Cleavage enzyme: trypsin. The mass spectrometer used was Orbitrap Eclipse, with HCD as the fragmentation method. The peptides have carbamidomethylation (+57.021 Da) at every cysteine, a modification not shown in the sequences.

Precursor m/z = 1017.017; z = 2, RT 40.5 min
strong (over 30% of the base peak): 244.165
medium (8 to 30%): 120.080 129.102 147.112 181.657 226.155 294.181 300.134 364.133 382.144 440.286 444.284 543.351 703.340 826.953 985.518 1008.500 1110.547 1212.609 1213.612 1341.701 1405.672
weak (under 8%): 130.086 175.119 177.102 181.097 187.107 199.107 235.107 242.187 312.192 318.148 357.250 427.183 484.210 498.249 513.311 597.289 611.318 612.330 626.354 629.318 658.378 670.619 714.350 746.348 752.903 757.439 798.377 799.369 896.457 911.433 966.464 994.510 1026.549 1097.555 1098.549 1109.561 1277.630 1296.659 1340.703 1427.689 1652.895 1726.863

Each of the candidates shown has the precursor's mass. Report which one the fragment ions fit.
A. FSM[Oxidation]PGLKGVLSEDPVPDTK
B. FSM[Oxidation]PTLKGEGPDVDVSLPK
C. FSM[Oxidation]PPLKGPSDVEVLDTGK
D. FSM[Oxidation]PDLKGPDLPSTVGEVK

The answer is B.

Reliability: 0.99
Assignments: {"120.080": "immonium F", "129.102": "y1-H2O", "130.086": "y1-NH3", "147.112": "y1", "226.155": "y2-H2O", "235.107": "b2", "244.165": "y2", "294.181": "int PTL-H2O", "312.192": "int PTL", "357.250": "y3", "364.133": "b3-H2O", "382.144": "b3", "427.183": "int PDVD", "440.286": "int PTLK", "444.284": "y4", "543.351": "y5", "626.354": "int PTLKGE", "658.378": "y6", "757.439": "y7", "1008.500": "parent-NH3²⁺", "1026.549": "y10", "1212.609": "y12", "1213.612": "y12 M+1", "1340.703": "y13", "1341.701": "y13 M+1"}